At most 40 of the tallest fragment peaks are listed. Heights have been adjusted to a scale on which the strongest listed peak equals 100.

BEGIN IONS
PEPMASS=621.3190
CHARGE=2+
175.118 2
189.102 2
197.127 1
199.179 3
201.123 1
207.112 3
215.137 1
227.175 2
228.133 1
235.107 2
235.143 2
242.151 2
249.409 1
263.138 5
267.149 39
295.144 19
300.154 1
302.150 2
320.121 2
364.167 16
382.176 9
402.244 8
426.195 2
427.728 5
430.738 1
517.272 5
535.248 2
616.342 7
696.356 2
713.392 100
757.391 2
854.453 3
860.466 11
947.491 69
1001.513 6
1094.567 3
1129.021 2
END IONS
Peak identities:
m/z 713.392: y6
m/z 947.491: y8
m/z 267.149: a2
m/z 295.144: b2
m/z 364.167: b3-H2O
m/z 860.466: y7
m/z 382.176: b3
m/z 402.244: y3
m/z 616.342: y5
m/z 517.272: y4
m/z 1094.567: y9
m/z 207.112: int(FS-CO)
m/z 175.118: y1
m/z 426.195: int(PVDN)
m/z 696.356: y6-NH3
m/z 235.107: int(FS)
m/z 430.738: y7^2
m/z 197.127: int(PV)
m/z 228.133: int(NL)
Peptide matches: {"FFSFPVDNLR": "confident"}
PTMs: none
Chemical formula: C60H84N14O15
Calculated monoisotopic mass: 1240.6241 Da
Share of listed intensity explained: 87%
Bond coverage: 8 of 9
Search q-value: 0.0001
Source protein: Phosphoribosyl pyrophosphate synthase-associated protein 1 (PRPSAP1, Q14558)
Precursor neutral mass: 1240.623 Da

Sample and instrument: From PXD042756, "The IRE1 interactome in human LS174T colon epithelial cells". organism=Homo sapiens. Experimental condition: strain: LS174T; material: colon epithelial cell line. The proteins were cleaved with trypsin. Spectra were acquired on Q Exactive. The peak lists were processed by MaxQuant, which moves fragments of known charge to their 1+ m/z.